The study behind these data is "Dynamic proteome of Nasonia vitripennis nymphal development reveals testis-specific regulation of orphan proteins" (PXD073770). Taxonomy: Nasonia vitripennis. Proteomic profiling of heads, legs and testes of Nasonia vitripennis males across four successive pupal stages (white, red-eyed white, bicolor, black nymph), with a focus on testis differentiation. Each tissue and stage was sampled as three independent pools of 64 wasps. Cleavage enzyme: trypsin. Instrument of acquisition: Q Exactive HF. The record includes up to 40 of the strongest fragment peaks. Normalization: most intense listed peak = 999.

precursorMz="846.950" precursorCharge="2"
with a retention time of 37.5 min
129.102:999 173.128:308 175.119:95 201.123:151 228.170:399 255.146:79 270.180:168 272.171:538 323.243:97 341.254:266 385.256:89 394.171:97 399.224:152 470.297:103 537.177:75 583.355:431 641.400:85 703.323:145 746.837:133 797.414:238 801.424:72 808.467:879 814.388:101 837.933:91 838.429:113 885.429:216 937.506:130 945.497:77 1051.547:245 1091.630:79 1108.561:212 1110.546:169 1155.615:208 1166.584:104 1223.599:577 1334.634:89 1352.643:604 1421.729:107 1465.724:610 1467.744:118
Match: VKIEGDNEPQPTIPR (prob. 99%)
Modified residues: none | Chemical formula: C73H121N21O25 | Intensity explained: 65% | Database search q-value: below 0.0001 | Protein match: Agenet-like domain-containing protein (100121281, A0A7M7HC41) | Residues: 346-360 | Taxon: Nasonia vitripennis | Neutral mass: 1691.885 Da | Residues the ladder does not order: P9-Q10, P11-T12
Identified fragments: 175.119 = y1 | 228.170 = b2 | 255.146 = y2-NH3 | 272.171 = y2 | 323.243 = b3-H2O | 341.254 = b3 | 385.256 = y3 | 470.297 = b4 | 583.355 = y5 | 797.414 = y14++ | 808.467 = y7 | 838.429 = precursor-NH3++ | 885.429 = b8 | 937.506 = y8 | 1051.547 = y9 | 1110.546 = b10 | 1166.584 = y10 | 1223.599 = y11 | 1334.634 = y12-H2O | 1352.643 = y12 | 1421.729 = b13 | 1465.724 = y13